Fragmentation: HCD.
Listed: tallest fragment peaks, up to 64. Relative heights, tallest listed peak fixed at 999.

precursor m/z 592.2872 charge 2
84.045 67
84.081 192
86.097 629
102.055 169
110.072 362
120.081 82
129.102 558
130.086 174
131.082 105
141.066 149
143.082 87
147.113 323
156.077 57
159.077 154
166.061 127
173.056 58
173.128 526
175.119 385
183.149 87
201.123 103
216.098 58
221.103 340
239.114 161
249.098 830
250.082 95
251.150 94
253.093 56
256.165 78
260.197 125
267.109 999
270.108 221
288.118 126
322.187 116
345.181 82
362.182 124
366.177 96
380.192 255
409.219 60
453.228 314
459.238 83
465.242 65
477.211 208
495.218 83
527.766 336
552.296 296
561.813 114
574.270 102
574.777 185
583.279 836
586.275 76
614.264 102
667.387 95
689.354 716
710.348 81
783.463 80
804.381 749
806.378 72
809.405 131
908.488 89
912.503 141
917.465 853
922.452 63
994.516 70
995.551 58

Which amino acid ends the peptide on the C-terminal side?
R (arginine).

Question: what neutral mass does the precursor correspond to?
(m/z − 1.00728) × 2 = 1182.560 Da.

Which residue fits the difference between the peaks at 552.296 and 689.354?
Spacing 137.058 -> histidine (H), residue mass 137.059.

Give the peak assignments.
175.119 -> y1 +R | 322.187 -> y2 +F | 453.228 -> y3 +M | 552.296 -> y4 +V | 689.354 -> y5 +H | 345.181 -> y5++ | 804.381 -> y6 +D | 917.465 -> y7 +L | 459.238 -> y7++ | 527.766 -> y8++ +H | 267.109 -> b2 +EH | 380.192 -> b3 +L | 495.218 -> b4 +D | 366.177 -> b6++ +HV | 249.098 -> b2-H2O | 362.182 -> b3-H2O | 477.211 -> b4-H2O | 614.264 -> b5-H2O | 102.055 -> a1 | 239.114 -> a2 | 583.279 -> precursor-H2O++ | 251.150 -> HL internal | 253.093 -> DH internal | 465.242 -> LDHV internal | 84.045 -> E-H2O immonium | 86.097 -> L/I immonium | 110.072 -> H immonium | 120.081 -> F immonium

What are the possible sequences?
  EHLDHVMFR (prob. 99%)

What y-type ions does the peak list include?
y1, y2, y3, y4, y5, y6, y7 and y8.